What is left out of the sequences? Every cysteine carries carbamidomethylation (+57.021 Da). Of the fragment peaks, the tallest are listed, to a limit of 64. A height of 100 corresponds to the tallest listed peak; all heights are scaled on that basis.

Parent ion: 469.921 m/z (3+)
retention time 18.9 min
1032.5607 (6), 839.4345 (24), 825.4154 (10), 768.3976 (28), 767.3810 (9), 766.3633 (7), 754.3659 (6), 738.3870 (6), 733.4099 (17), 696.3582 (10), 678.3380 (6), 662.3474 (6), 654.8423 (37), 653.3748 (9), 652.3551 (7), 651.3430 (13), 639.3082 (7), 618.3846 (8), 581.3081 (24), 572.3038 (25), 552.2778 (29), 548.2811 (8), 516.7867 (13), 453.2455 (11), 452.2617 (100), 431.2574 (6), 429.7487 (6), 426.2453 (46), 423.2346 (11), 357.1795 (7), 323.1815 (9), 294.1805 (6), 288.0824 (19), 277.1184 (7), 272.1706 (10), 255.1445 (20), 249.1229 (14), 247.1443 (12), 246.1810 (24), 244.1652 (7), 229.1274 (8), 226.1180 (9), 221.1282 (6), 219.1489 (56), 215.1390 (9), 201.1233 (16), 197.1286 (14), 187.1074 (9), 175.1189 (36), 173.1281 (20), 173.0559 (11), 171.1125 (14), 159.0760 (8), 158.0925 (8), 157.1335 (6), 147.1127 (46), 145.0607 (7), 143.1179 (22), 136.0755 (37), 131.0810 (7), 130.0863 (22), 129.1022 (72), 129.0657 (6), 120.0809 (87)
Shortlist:
1) VFEGNKDATSIVK, 99%
Mods: none; Formula: C62H102N16O21; Calculated monoisotopic mass: 1406.7405 Da; Share of listed intensity explained: 40%; Bonds covered: 8 of 12; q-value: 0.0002; Stretches of unproven order: G4-N5, A8-I11
Identified fragments:
120.0809,F immonium
129.1022,y1-H2O
130.0863,y1-NH3
147.1127,y1
215.1390,y4-NH3²⁺
219.1489,a2
246.1810,y2
247.1443,b2
431.2574,y8²⁺
516.7867,y10²⁺
572.3038,y11-H2O²⁺
581.3081,y11²⁺
618.3846,y6
654.8423,y12²⁺
733.4099,y7
1032.5607,y10
Probable second peptide in the scan: DGDVETFR/2 at m/z 469.71, with b2 173.0559, y1 175.1189, b3 288.0824, y3 423.2346, y4 552.2778, y5 651.3430

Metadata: Digestion enzyme: trypsin. MS/MS fragmentation: HCD.